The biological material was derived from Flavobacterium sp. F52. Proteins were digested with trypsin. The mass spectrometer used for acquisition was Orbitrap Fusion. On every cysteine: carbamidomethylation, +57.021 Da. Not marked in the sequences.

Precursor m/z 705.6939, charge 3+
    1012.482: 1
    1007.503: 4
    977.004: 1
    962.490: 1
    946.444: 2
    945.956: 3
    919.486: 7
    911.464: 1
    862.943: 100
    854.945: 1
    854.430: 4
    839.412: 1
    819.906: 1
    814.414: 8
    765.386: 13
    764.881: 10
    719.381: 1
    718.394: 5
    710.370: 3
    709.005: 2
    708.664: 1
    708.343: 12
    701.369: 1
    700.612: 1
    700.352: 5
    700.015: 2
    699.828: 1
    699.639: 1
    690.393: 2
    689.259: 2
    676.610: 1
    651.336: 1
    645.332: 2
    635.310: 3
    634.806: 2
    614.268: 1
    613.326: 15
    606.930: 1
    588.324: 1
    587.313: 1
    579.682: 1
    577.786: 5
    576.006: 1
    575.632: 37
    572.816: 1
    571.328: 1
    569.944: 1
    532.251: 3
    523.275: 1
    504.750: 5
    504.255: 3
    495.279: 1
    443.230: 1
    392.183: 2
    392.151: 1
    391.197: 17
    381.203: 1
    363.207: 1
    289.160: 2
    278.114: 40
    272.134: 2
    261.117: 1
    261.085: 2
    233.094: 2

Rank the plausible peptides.
1) YNIPVIFNFPAGHIQDNR [99%]

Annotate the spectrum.
y15++ = 862.943, b2 = 278.114, y15+++ = 575.632, b3 = 391.197, y16+++ = 613.326, y13++ iso1 = 765.386, y12++ = 708.343, y13++ = 764.881, y14++ = 814.414, y16++ = 919.486, y10++ = 577.786, int PVIFNF = 718.394, y9 = 1007.503, y15-NH3++ = 854.430, y4 = 532.251, y9++ = 504.255, y11++ iso1 = 635.310, b2-NH3 = 261.085, y5 = 645.332, y11++ = 634.806, y2 = 289.160, precursor-NH3+++ = 700.015, y2-NH3 = 272.134, a3 = 363.207, y7 = 839.412, b5 = 587.313, b17-NH3++ = 962.490, y12-NH3++ = 699.828